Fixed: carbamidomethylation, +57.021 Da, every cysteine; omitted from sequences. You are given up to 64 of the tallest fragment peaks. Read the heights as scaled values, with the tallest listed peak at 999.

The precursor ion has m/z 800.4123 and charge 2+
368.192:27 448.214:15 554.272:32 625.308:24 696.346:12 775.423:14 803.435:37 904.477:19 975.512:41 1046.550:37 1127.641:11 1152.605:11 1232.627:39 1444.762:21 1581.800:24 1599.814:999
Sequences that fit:
1) GPGGVWAAEK[+86.0368]ISDAR [40%]
Ions assigned: 448.214 -> y4, 775.423 -> y6, 904.477 -> y7, 975.512 -> y8, 1046.550 -> y9, 1232.627 -> y10, 368.192 -> b5, 554.272 -> b6, 625.308 -> b7, 696.346 -> b8, 1152.605 -> b11, 1599.814 -> parent

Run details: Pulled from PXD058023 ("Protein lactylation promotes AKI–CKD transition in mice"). Taxon: Mus musculus. Sample conditions: material: kidney. The digest was prepared with trypsin. Data were collected on timsTOF Pro. Fragment m/z values are singly charged equivalents where a charge could be assigned, and as recorded otherwise.